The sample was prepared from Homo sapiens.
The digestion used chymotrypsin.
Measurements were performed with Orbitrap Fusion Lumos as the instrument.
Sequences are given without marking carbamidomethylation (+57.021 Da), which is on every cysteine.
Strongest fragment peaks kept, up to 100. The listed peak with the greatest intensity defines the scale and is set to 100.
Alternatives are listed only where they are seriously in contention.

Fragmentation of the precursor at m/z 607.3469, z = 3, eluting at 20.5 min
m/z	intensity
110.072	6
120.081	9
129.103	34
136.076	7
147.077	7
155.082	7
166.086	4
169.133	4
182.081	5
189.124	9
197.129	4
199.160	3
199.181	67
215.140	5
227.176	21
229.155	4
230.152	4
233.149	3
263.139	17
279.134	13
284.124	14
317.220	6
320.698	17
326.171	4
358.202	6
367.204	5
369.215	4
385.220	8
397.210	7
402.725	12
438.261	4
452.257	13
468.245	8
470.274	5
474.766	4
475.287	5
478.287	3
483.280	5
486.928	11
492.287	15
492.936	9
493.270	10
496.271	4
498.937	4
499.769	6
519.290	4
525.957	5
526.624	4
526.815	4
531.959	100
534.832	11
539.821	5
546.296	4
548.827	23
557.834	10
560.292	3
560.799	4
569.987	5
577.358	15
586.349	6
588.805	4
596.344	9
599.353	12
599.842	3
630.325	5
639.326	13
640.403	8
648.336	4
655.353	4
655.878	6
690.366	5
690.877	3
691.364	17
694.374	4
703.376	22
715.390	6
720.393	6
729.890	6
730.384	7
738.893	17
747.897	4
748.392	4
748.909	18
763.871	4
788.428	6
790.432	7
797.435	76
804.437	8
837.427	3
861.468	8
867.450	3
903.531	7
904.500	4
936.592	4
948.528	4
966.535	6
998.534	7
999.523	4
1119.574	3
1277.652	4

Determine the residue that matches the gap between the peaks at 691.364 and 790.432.
Spacing 99.068 -> valine (V), residue mass 99.068.

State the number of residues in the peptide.
18 residues.

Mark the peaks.
110.072 -> immonium H, 189.124 -> y2, 199.181 -> a2, 227.176 -> b2, 284.124 -> internal PGE, 317.220 -> y3, 397.210 -> internal LPGE, 468.245 -> internal PGELA, 475.287 -> y5, 492.287 -> b5-H2O, 499.769 -> y10++, 531.959 -> y16+++, 596.344 -> internal PGELAK, 655.878 -> y13++, 691.364 -> y7, 720.393 -> y14++, 748.909 -> y15++, 788.428 -> y16-H2O++, 790.432 -> y8, 797.435 -> y16++, 861.468 -> y9, 998.534 -> y10

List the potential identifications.
#1 LLPGELAKHAVSEGTKAV (prob. 99%)